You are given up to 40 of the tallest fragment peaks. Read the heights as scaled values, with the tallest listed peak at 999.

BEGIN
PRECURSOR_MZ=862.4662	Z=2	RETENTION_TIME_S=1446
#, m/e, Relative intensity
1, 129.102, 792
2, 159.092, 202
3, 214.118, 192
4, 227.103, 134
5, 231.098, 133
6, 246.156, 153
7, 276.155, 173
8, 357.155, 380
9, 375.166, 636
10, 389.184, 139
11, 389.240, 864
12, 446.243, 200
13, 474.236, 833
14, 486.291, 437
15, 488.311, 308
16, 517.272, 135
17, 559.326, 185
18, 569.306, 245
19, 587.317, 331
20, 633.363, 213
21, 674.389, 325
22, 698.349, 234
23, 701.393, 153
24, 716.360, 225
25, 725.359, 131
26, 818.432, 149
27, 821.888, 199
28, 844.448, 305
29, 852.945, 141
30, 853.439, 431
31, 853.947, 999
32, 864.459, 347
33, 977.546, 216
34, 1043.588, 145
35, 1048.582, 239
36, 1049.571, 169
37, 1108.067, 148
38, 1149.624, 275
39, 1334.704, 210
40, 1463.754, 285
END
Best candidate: VNVQINGTWHRFPR, uncertain
Assignments:
- 214.12: b2
- 853.44: parent-H2O 2+
- 853.95: parent-NH3 2+
- 159.09: Imm-W

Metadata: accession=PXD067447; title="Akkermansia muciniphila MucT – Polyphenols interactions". Derived from Akkermansia muciniphila ATCC BAA-835. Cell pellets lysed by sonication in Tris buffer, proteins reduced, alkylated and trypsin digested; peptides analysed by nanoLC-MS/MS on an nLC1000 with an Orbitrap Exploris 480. Sample conditions: strain: MucT (ATCC BAA-835); material: cells; medium: basal medium; treatment: vehicle control; time: 21 h. The proteins had been digested by trypsin. MS2 spectra: HCD, acquired on Orbitrap Exploris 480.